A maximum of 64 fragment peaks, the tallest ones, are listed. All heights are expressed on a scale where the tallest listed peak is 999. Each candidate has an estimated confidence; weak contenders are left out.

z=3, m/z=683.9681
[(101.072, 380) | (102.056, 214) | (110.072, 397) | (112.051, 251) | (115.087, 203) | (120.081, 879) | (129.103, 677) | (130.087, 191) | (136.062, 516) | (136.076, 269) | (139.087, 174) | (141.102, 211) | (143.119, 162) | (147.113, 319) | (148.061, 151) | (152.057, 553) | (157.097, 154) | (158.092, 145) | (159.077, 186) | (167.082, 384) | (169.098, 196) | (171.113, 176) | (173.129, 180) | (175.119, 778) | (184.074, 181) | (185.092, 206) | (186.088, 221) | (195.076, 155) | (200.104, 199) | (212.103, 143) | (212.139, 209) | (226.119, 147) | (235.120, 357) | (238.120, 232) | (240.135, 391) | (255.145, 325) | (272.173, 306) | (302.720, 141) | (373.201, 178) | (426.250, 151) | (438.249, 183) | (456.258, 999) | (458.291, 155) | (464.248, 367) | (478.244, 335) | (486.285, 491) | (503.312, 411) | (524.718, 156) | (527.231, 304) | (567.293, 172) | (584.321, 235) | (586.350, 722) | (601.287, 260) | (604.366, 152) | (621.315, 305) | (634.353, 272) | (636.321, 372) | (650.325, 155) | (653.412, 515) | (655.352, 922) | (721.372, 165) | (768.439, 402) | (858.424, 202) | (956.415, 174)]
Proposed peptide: AVS(+79.97)HPFPAS(+79.97)PMIAQPSPR (highly likely, 90%)
Mods: phosphorylation on S3 and phosphorylation on S9; Formula: C85H134N24O29P2S; Error: -5.8 ppm; Bond coverage: 7 of 17; Source protein: RTA1-domain-containing protein (NCU03863, Q7RW71); Location: 364-381; Observed mass: 2048.882 Da
Ions assigned:
m/z 175.12: y1 +R
m/z 272.17: y2 +P
m/z 456.26: y4 +PS
m/z 584.32: y5 +Q
m/z 655.35: y6 +A
m/z 768.44: y7 +I
m/z 171.11: b2 +AV
m/z 158.09: y1-NH3
m/z 255.15: y2-NH3
m/z 438.25: y4-H2O
m/z 567.29: y5-NH3
m/z 240.14: b3-H3PO4
m/z 621.32: b6-H3PO4
m/z 956.42: b9-H3PO4
m/z 527.23: b10-H3PO4++
m/z 143.12: a2
m/z 101.07: imm Q
m/z 110.07: imm H
m/z 120.08: imm F

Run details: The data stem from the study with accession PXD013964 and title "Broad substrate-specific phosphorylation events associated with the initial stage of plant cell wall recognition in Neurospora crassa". This sample is of Neurospora crassa origin. The sample: strain: FGSC 2489; genotype: wild type; medium: Vogel's salts, pre-grown on 2% sucrose; treatment: D-xylose; dose: 2 mM; time: 2 minute; extract: IMAC phosphopeptide enrichment. Digested with trypsin. Spectrometer: Q Exactive.